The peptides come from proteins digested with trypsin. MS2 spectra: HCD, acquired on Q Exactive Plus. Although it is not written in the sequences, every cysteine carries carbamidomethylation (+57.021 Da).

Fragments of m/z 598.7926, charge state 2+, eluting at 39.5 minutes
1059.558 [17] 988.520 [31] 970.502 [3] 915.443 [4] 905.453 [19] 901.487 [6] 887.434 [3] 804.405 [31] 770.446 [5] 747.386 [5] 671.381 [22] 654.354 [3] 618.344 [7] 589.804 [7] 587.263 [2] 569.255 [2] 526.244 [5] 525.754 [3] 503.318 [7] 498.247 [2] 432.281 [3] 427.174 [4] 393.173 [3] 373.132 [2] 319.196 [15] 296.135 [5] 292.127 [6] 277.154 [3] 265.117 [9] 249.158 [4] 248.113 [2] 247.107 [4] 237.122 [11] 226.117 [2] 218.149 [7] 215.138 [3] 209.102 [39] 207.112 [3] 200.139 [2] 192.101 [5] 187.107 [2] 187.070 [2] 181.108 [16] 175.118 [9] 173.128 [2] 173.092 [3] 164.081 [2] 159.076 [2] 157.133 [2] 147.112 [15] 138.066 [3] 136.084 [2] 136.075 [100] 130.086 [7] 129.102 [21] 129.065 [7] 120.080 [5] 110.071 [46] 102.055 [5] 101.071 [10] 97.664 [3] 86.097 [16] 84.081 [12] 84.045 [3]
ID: GAYTGEN(deam)ALTAK
P(correct): 0.99
Modifications: deamidation on N7; Precursor error: -1.2 ppm; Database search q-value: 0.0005; Precursor neutral mass: 1195.571 Da
Peak labels: 136.075 is imm(Y) | 804.405 is y8 | 129.102 is y1-H2O | 905.453 is y9 | 86.097 is imm(L/I) | 147.112 is y1 | 319.196 is y3 | 84.081 is imm(K-NH3) | 237.122 is int(YT-CO) | 101.071 is a2 | 265.117 is int(YT) | 129.065 is b2 | 130.086 is y1-NH3 | 218.149 is y2 | 618.344 is y6 | 503.318 is y5 | 292.127 is b3 | 526.244 is y10-NH3^2 | 747.386 is y7 | 102.055 is imm(E) | 247.107 is int(YT-H2O) | 432.281 is y4 | 84.045 is imm(E-H2O) | 525.754 is y10-H2O^2 | 393.173 is b4 | 173.092 is int(TA) | 215.138 is int(LT) | 887.434 is y9-H2O | 187.070 is int(GE) | 159.076 is int(TG) | 200.139 is y2-H2O | 373.132 is int(GEN(deam)A)